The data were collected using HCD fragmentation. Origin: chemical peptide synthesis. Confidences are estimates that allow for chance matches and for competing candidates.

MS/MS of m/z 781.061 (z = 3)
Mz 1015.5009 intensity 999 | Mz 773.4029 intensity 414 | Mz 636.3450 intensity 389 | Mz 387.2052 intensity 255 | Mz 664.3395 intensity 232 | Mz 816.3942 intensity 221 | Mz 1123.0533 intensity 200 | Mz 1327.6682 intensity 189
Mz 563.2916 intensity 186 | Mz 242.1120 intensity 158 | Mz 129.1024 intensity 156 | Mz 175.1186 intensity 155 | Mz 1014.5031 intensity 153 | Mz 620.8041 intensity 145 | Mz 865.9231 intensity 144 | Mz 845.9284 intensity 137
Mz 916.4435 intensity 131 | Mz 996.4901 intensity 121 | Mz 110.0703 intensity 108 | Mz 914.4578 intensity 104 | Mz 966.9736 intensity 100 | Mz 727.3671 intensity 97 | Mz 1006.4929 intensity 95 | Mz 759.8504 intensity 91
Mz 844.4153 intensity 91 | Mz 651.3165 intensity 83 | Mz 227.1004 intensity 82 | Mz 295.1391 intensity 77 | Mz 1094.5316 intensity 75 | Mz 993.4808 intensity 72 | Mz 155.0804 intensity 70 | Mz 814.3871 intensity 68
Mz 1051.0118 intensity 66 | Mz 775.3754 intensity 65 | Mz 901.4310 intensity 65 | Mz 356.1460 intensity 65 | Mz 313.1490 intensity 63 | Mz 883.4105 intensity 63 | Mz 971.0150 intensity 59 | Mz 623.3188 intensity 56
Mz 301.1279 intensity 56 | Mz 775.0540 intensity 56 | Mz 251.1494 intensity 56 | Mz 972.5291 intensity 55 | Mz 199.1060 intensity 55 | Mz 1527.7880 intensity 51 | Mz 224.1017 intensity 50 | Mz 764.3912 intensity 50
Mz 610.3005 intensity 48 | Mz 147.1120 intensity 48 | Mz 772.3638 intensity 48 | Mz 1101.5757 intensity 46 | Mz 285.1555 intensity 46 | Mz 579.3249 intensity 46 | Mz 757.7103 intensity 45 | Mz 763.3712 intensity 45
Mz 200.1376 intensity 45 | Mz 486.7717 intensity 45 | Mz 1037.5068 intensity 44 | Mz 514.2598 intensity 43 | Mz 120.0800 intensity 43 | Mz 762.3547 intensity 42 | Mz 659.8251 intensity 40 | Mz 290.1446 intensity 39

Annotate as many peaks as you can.
- 110.0703: immonium H
- 120.0800: immonium F
- 175.1186: y1
- 199.1060: internal-PE-CO
- 200.1376: internal-AK
- 227.1004: internal-PE
- 251.1494: internal-LH
- 301.1279: internal-HY
- 356.1460: internal-PEE
- 387.2052: y7^2
- 486.7717: y9^2
- 514.2598: b6
- 579.3249: y5
- 620.8041: b12^2
- 636.3450: y6
- 651.3165: b7
- 664.3395: y12^2
- 764.3912: y14^2
- 773.4029: y7
- 775.0540: precursor-H2O^3
- 775.3754: precursor-NH3^3
- 814.3871: b8
- 844.4153: b16-H2O^2
- 845.9284: y15^2
- 883.4105: b9-H2O
- 914.4578: y16^2
- 972.5291: y9
- 996.4901: b10-H2O
- 1014.5031: b10
- 1094.5316: b11-NH3
- 1101.5757: y10
- 1327.6682: y12
- 1527.7880: y14

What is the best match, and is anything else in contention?
AGSGQLHYSIPEEAKHGTFVGR
Match confidence: 99%

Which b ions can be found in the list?
b6, b7, b8, b10 and b12.

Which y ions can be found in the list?
y1, y5, y6, y7, y9, y10, y12, y14, y15 and y16.

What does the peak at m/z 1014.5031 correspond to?
At m/z 1014.5031 the ion is b10, which denotes the first 10 residues (AGSGQLHYSI), charge 1+.